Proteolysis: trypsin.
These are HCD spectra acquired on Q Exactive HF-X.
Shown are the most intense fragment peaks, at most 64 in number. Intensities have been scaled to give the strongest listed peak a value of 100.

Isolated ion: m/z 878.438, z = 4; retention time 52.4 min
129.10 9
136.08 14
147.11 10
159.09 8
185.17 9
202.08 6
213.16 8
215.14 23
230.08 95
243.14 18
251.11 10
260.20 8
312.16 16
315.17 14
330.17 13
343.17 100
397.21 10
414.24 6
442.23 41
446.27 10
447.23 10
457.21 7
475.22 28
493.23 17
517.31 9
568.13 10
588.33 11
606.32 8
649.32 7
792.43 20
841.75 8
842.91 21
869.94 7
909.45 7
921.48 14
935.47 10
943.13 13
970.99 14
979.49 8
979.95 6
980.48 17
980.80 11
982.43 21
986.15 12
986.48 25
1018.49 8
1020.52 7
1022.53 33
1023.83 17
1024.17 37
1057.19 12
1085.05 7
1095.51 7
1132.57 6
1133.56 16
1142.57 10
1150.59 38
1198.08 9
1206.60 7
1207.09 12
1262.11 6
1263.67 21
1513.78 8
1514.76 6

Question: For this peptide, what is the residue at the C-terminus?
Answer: K = lysine.

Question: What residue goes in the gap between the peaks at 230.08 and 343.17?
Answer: The peaks are 113.09 apart, matching leucine or isoleucine (L/I) with residue mass 113.08.

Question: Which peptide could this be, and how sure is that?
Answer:
1. DNLVIETWQQDEVAGKPGAINHISMDTTNADK (prob. 0.99)

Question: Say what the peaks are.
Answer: b3 (343.17), b2 (230.08), b4 (442.23), y28 3+ 13C (1024.17), y27 3+ 13C (986.48), internal IE-CO (215.14), y16 2+ (842.91), y9 (982.43), internal IE (243.14), y28 3+ (1023.83), y22-H2O 2+ (1133.56), y19 2+ (970.99), a3 (315.17), y26 3+ (943.13), y23 2+ 13C (1207.09), y27 3+ (986.15), y18 2+ (935.47), y22 2+ (1142.57), y1 (147.11), y4 (447.23), y1-H2O (129.10), y23-NH3 2+ (1198.08), internal LV-CO (185.17), imm(W) (159.09), internal LV (213.16), y23 2+ (1206.60), y25 3+ (909.45), y20 2+ (1020.52), y21 2+ (1085.05), y10 (1095.51), y6 (649.32), y31 3+ (1132.57), a2 (202.08), a4 (414.24), y24-NH3 2+ (1262.11)